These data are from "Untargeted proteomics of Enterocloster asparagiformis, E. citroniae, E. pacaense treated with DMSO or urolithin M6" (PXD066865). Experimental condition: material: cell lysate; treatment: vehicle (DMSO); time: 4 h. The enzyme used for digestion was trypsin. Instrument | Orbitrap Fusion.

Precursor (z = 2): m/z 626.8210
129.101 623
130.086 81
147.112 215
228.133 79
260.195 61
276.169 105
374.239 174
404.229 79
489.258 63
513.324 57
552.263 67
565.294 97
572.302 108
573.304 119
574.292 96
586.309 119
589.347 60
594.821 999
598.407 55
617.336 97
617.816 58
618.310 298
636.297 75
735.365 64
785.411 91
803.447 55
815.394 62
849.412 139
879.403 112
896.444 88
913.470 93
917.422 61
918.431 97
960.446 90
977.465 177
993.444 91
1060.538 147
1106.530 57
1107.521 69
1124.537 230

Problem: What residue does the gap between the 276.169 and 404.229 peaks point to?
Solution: A gap of 128.060 fits glutamine (Q), residue mass 128.059.

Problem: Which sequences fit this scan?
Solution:
  KFQNVM(ox)DNLK | confident, 99%

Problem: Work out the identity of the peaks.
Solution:
- y1, 147.112
- y2, 260.195
- y3, 374.239
- y4, 489.258
- y5, 636.297
- y6, 735.365
- y7, 849.412
- y8, 977.465
- y9, 1124.537
- b2, 276.169
- b3, 404.229
- b5, 617.336
- b7, 879.403
- b8, 993.444
- b9, 1106.530
- y1-H2O, 129.101
- y1-NH3, 130.086
- y5-CH4SO, 572.302
- y7-CH4SO, 785.411
- y8-CH4SO, 913.470
- y8-NH3, 960.446
- y9-CH4SO, 1060.538
- y9-NH3, 1107.521
- a5, 589.347
- prec-CH4SO++, 594.821
- prec-H2O++, 617.816
- prec-NH3++, 618.310
- int(NL), 228.133

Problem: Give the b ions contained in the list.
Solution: b2, b3, b5, b7, b8 and b9.

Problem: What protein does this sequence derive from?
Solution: Large ribosomal subunit protein uL4 (rplD, A0A3E2V9L1, Enterocloster citroniae), residues 138 to 147; the same sequence is also encoded elsewhere (other genes: 1).